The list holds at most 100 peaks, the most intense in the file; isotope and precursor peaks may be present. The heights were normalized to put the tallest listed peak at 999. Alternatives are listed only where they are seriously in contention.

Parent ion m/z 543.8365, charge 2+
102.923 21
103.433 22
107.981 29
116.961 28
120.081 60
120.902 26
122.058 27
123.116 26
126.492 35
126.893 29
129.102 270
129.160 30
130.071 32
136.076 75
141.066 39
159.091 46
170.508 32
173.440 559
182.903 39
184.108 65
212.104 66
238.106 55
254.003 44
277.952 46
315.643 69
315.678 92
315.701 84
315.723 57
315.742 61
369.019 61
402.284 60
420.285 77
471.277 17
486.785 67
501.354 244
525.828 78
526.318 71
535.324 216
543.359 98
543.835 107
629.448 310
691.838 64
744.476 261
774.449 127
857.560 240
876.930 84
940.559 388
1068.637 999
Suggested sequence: QTLDKVVRK, 99%
Modified residues: none
Chemical formula: C47H87N15O14
Theoretical neutral mass: 1085.6557 Da
Cleavages seen: 6 of 8
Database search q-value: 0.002
Protein match: Phosphorylase b kinase regulatory subunit beta (PHKB, Q93100)
Position in protein: 315-323
Species: Homo sapiens
Order not fixed by the main ion series: Q1-T2, V7-R8
Fragment annotation: 129.10: y1-H2O, 212.10: b2-H2O, 402.28: y3, 501.35: y4, 535.32: p-NH3 2+, 543.84: p 2+, 629.45: y5, 744.48: y6, 857.56: y7, 940.56: b8

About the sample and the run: The sample comes from Homo sapiens. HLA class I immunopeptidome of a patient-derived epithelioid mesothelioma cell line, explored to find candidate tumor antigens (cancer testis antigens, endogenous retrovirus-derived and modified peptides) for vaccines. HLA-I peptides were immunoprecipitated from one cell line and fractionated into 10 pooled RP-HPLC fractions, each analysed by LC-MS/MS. Protease digestion: not performed. The mass spectrometer used for acquisition was Orbitrap Fusion.